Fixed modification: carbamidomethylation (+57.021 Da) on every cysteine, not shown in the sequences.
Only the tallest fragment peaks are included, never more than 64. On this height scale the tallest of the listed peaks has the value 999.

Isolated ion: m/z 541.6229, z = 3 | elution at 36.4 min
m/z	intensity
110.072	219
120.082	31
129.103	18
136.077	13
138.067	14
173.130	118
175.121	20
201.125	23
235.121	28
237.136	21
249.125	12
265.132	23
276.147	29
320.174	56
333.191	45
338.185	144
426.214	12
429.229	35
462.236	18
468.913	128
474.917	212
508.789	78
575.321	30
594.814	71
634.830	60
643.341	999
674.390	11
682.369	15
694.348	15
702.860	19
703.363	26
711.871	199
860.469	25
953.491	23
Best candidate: TVHPGDRWVLETGR
Confidence: 99%
Mods: none | Formula: C71H111N23O21 | Mass error: +8.9 ppm | Explained intensity: 89% | Protein: Nuclear pore membrane glycoprotein 210 (NUP210, Q8TEM1) | Location: 351-364 | Protein's organism: Homo sapiens | Order not shown by the fragments: T1-V2, G5-D6, T12-G13
Fragment matches: 110.072 imm H, 173.130 a2, 175.121 y1, 201.125 b2, 235.121 HP internal, 237.136 VH internal, 320.174 b3-H2O, 333.191 y3, 338.185 b3, 426.214 PGDR internal, 429.229 y11^3+, 462.236 y4, 474.917 y12^3+, 508.789 y8^2+, 575.321 y5, 594.814 y10^2+, 634.830 y11-NH3^2+, 643.341 y11^2+, 674.390 y6, 702.860 y12-H2O^2+, 703.363 y12-NH3^2+, 711.871 y12^2+, 860.469 y7

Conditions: Species of origin: Homo sapiens. Ion dissociation was performed by HCD.